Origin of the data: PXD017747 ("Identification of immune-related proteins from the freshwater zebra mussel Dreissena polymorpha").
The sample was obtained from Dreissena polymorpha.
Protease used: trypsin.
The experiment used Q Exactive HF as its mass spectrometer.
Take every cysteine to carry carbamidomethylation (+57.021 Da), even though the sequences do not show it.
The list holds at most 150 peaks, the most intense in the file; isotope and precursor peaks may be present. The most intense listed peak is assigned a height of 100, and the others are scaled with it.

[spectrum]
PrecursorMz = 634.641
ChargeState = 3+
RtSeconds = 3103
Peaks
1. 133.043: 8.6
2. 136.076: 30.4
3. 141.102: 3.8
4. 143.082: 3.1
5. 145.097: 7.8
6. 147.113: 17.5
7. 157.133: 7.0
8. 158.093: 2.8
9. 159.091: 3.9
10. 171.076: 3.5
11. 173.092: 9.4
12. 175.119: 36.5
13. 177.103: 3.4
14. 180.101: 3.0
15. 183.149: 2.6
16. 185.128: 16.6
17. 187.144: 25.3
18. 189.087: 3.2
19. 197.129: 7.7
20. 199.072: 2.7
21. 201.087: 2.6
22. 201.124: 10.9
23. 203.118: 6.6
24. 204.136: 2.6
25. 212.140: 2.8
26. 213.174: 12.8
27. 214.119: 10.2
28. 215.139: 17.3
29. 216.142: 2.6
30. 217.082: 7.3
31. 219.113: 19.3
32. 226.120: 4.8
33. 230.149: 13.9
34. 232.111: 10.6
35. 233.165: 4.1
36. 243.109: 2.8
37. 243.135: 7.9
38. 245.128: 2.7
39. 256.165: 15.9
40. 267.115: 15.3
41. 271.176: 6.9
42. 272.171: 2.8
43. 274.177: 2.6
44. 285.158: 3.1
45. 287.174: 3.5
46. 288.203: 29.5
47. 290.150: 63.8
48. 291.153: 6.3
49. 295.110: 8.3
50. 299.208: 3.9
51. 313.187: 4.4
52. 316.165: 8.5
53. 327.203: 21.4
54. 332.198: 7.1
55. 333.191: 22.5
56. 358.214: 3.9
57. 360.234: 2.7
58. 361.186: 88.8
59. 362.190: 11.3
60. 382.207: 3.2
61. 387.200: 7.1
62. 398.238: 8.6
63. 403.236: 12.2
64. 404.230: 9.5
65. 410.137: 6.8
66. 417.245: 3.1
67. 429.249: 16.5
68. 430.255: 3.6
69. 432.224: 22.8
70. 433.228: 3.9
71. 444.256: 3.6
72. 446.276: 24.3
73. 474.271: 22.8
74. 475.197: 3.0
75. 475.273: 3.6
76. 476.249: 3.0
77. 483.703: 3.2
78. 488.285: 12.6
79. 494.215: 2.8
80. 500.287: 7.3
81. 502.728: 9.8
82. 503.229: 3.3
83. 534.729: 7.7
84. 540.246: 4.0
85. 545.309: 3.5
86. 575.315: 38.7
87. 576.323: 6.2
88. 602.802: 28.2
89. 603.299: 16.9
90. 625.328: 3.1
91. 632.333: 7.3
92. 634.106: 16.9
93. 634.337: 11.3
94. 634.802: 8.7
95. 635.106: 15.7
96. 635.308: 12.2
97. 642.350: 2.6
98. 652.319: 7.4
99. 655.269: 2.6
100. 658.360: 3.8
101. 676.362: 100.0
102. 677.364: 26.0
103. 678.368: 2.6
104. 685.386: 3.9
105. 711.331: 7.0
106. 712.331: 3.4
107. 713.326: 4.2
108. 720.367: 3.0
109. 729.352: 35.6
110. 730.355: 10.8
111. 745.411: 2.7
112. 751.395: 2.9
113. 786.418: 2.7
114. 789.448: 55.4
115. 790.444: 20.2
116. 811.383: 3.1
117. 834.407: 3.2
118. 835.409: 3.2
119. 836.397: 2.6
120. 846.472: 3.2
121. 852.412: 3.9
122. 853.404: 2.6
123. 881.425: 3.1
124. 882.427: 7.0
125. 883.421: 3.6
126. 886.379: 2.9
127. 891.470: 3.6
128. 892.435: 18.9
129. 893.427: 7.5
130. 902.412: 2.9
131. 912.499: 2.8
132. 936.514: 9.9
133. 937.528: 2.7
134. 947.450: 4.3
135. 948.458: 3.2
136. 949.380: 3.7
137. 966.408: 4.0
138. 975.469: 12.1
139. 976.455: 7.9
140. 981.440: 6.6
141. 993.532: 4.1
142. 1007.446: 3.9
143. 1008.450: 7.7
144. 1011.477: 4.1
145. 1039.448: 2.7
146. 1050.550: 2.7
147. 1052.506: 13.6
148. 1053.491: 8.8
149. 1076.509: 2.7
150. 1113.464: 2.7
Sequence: M[Oxidation]FDKEQNGFITSAELR 99%
Chemical formula: C82H128N22O28S; Theoretical neutral mass: 1900.8989 Da; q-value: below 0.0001; Source protein: EF-hand domain-containing protein (DPMN_078217, A0A9D4BQB1); Taxon: Dreissena polymorpha; Measured neutral mass: 1900.901 Da; Order not shown by the fragments: M1-F2, K4-N7
Peak labels:
- y1, 175.119
- y2, 288.203
- y3, 417.245
- y4, 488.285
- y5, 575.315
- y6, 676.362
- y7, 789.448
- y8, 936.514
- y9, 993.532
- b2, 295.110
- b3, 410.137
- b8, 966.408
- b8++, 483.703
- b9, 1113.464
- y1-NH3, 158.093
- y2-NH3, 271.176
- b8-NH3, 949.380
- a2, 267.115
- int NGFI, 432.224
- int NGFI isotope, 433.228
- y5 isotope, 576.323
- y6 isotope, 677.364
- y6 2nd isotope, 678.368